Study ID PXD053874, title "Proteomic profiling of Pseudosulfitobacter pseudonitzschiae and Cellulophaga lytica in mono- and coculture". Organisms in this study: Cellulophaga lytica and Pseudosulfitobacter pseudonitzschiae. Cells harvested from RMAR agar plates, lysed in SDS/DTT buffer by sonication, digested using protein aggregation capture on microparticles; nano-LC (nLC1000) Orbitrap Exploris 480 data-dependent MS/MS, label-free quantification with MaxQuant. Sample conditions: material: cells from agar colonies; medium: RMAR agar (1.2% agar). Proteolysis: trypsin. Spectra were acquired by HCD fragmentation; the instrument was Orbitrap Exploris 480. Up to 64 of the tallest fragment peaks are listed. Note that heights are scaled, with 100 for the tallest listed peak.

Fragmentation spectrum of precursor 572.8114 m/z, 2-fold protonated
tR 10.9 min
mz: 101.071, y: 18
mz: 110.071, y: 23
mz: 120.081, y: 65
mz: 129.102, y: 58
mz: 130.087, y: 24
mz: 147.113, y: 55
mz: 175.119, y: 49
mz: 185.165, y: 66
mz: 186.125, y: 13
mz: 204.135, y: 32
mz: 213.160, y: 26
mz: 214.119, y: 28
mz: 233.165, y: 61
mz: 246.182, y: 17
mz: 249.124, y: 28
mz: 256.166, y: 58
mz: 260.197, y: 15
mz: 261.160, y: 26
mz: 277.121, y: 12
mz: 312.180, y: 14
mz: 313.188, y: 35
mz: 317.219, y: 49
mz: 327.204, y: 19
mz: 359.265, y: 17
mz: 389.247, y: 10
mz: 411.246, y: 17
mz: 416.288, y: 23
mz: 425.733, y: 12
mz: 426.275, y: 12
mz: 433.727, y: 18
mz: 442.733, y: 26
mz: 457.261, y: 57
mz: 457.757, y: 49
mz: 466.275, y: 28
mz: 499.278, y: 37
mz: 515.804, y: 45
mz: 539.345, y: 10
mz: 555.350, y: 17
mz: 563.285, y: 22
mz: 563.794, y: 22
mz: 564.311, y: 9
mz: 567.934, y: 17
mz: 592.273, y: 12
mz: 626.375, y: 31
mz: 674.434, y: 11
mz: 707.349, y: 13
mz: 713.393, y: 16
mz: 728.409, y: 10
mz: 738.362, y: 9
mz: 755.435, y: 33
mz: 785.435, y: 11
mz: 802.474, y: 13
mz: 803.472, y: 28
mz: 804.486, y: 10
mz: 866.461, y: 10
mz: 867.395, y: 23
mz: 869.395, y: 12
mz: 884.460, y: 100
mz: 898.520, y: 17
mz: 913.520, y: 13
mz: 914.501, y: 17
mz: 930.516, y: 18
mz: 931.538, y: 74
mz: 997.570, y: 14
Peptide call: FLEESKVHR
Est. probability: 99%
Modified residues: none
Formula: C51H81N15O15
Precursor error: +4.0 ppm
Explained intensity: 28%
Bond coverage: 7 of 8
Measured neutral mass: 1143.608 Da
Assignments:
mz,ion
884.460,y7
120.081,imm. F
233.165,a2
175.119,y1
499.278,y8++
626.375,y5
261.160,b2
442.733,y7++
110.071,imm. H
433.727,y7-H2O++
411.246,y3
312.180,y2
539.345,y4